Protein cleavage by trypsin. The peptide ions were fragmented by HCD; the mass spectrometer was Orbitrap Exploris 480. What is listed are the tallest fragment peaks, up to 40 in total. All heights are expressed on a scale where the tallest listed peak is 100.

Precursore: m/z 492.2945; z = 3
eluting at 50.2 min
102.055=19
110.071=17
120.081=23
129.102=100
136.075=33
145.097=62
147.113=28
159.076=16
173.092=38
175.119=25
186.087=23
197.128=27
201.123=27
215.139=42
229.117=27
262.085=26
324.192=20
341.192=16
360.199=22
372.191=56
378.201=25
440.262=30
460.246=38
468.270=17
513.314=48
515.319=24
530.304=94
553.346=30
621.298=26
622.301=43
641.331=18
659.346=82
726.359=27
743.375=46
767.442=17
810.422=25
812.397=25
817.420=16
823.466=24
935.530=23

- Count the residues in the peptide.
  A total of 14 residues.

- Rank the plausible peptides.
  * LKGQLPADVIVGHK (prob. 0.99)

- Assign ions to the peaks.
  129.10,y1-H2O
553.35,y5
440.26,y4
147.11,y1
823.47,b8
935.53,y9
767.44,y7
468.27,y9^2+
110.07,immonium H
341.19,y3

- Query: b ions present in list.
  b8.